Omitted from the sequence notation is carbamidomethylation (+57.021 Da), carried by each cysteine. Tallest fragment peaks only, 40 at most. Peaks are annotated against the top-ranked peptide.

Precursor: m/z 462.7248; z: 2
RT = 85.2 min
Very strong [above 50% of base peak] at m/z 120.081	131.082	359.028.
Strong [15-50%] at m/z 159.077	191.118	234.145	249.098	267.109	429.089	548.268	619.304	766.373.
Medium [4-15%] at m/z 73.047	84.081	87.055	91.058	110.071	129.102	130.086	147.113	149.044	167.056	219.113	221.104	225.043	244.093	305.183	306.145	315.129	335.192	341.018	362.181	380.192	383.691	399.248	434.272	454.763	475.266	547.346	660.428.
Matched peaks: {"immonium F": 120.081, "a2+": 131.082, "y6+": 619.304, "b2+": 159.077, "y7+": 766.373, "internal-AF-CO": 191.118, "y5+": 548.268, "y2+": 234.145, "y1+": 147.113, "internal-AF": 219.113, "y3+": 305.183, "y1-H2O+": 129.102, "immonium K-NH3": 84.081, "immonium N": 87.055, "internal-ANE": 315.129, "y7++": 383.691, "y1-NH3+": 130.086, "internal-NE": 244.093, "b3+": 306.145}
Likeliest peptide: SAFANEASK, 99%
Modified residues: none; Formula: C39H61N11O15; Precursor error: +0.2 ppm; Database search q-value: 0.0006; Measured neutral mass: 923.435 Da; Residues whose order the peaks leave open: S1-A2, N5-E6

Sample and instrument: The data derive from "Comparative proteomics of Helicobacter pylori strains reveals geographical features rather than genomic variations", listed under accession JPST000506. The sample: organism: Helicobacter pylori. Protein digestion was performed with trypsin.